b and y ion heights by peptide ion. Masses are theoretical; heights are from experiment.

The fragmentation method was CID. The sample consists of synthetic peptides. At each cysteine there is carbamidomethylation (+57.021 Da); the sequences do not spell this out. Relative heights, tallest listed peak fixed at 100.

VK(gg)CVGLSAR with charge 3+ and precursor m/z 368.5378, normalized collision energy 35
167.098 6 y3^2+
175.119 7 y1
223.640 13 y4^2+
246.156 14 y2
251.626 3 b3^2+
252.150 10 y5^2+
301.160 23 b4^2+
329.671 30 b5^2+
333.188 100 y3
342.214 12 b2
381.700 4 y7^2+
386.213 50 b6^2+
429.729 14 b7^2+
446.272 51 y4
465.247 8 b8^2+
502.244 12 b3
503.294 39 y5
601.313 11 b4
602.362 4 y6
658.334 16 b5
771.418 3 b6

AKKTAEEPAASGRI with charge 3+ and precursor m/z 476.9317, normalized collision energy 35
173.116 2 y3^2+
200.139 3 b2
252.150 2 y5^2+
315.184 2 b6^2+
328.234 1 b3
336.195 100 y7^2+
345.224 13 y3
379.706 18 b7^2+
400.717 3 y8^2+
428.232 27 b8^2+
429.282 3 b4
432.257 45 y4
463.751 24 b9^2+
465.238 10 y9^2+
499.269 17 b10^2+
500.319 4 b5
503.294 71 y5
542.785 12 b11^2+
551.280 2 y11^2+
574.331 30 y6
615.328 14 y12^2+
629.362 8 b6
649.347 3 b13^2+
671.383 37 y7
679.375 2 y13^2+
758.404 50 b7
800.426 1 y8

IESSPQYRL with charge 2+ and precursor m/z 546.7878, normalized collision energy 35
243.134 39 b2
288.203 5 y2
330.166 7 b3
338.692 6 y5^2+
382.208 1 y6^2+
417.198 11 b4
425.725 2 y7^2+
451.266 5 y3
481.241 18 b8^2+
490.246 3 y8^2+
579.325 2 y4
642.309 2 b6
676.378 37 y5
763.410 15 y6
805.373 2 b7
850.442 100 y7
979.484 4 y8

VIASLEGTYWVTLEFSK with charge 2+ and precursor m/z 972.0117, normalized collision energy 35
284.197 5 b3
371.229 5 b4
381.213 13 y3
484.313 16 b5
505.271 5 y8^2+
510.256 26 y4
586.803 5 y9^2+
613.356 16 b6
623.340 16 y5
665.838 13 y11^2+
670.377 16 b7
724.388 76 y6
730.359 11 y12^2+
771.425 11 b8
786.901 16 y13^2+
823.456 45 y7
830.417 29 y14^2+
865.935 34 y15^2+
922.477 21 y16^2+
934.488 74 b9
1009.535 79 y8
1120.567 24 b10
1172.599 58 y9
1219.636 34 b11
1273.646 26 y10
1320.683 24 b12
1330.668 100 y11
1433.767 5 b13
1459.710 55 y12
1562.810 8 b14
1572.794 11 y13
1659.826 13 y14
1709.879 5 b15
1730.864 8 y15
1796.911 8 b16

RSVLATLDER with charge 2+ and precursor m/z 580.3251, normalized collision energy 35
175.119 4 y1
244.140 1 b2
304.162 52 y2
428.748 1 b8^2+
456.293 2 b4
493.269 4 b9^2+
502.275 54 y9^2+
527.330 3 b5
628.378 1 b6
704.357 1 y6
741.462 3 b7
817.441 2 y7
856.489 100 b8
916.510 14 y8
985.531 4 b9
1003.542 3 y9

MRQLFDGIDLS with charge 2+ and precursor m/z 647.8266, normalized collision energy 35
219.134 1 y2
334.161 1 y3
481.250 1 b8^2+
529.292 4 b4
538.763 9 b9^2+
595.305 28 b10^2+
619.293 100 y6
676.360 5 b5
766.362 2 y7
791.387 4 b6
961.492 10 b8
1076.519 11 b9

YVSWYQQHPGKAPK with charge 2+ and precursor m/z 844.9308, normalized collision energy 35
244.166 5 y2
263.139 3 b2
315.203 10 y3
350.171 3 b3
443.298 3 y4
495.778 1 y9^2+
500.319 7 y5
536.250 2 b4
577.309 9 y10^2+
597.372 72 y6
670.349 25 y11^2+
687.833 2 b11^2+
699.314 5 b5
713.865 100 y12^2+
723.352 17 b12^2+
734.431 26 y7
763.399 6 y13^2+
771.878 4 b13^2+
827.372 26 b6
862.489 7 y8
955.431 9 b7
990.548 19 y9
1092.490 57 b8
1153.611 33 y10
1189.542 2 b9
1246.564 3 b10
1339.691 4 y11
1374.659 23 b11
1426.723 12 y12
1445.696 12 b12

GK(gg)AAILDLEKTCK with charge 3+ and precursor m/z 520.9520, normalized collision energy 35
186.106 1 b3^2+
268.647 2 y4^2+
300.167 9 b2
307.143 1 y2
333.168 1 y5^2+
371.204 8 b3
389.710 17 y6^2+
408.191 6 y3
442.241 3 b4
447.223 3 y7^2+
448.764 2 b8^2+
503.766 15 y8^2+
536.286 5 y4
555.325 5 b5
560.308 13 y9^2+
595.826 58 y10^2+
631.345 100 y11^2+
665.329 8 y5
668.409 4 b6
707.872 1 b12^2+
752.414 1 y12^2+
778.413 4 y6
783.436 5 b7
893.440 5 y7
1006.524 2 y8

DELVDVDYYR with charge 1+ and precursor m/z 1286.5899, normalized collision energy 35
457.229 2 b4
501.246 55 y3
572.256 1 b5
616.273 5 y4
671.325 2 b6
715.341 78 y5
830.368 7 y6
929.436 4 y7
1042.520 36 y8
1171.563 100 y9

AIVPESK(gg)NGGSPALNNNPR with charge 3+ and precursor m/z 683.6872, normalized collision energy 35
272.172 1 y2
284.197 11 b3
386.215 1 y3
448.241 22 y8^2+
491.757 2 y9^2+
500.258 1 y4
548.778 1 y11^2+
577.794 4 b11^2+
605.800 1 y12^2+
614.300 5 y5
626.320 1 b12^2+
661.839 2 b13^2+
718.381 1 b14^2+
727.385 4 y6
770.385 2 y14^2+
798.422 1 y7
834.906 2 y15^2+
883.432 100 y16^2+
889.445 2 b17^2+
895.474 7 y8
932.967 10 y17^2+
1154.580 5 b11

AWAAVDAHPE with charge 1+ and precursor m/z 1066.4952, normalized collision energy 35
382.172 3 y3
400.198 2 b4
453.209 3 y4
499.266 3 b5
568.236 4 y5
614.293 5 b6
667.305 4 y6
685.330 9 b7
738.342 2 y7
809.379 3 y8
822.389 100 b8
919.442 19 b9

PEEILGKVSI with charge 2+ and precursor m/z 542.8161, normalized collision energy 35
219.134 45 y2
227.103 23 b2
308.705 5 y6^2+
318.202 9 y3
356.145 22 b3
365.247 2 y7^2+
384.219 7 b7^2+
429.768 11 y8^2+
433.753 14 b8^2+
446.297 12 y4
469.229 57 b4
477.269 100 b9^2+
494.290 3 y9^2+
503.319 94 y5
582.313 37 b5
616.403 51 y6
639.335 11 b6
729.487 3 y7
767.430 32 b7
858.529 2 y8
866.498 62 b8
953.530 23 b9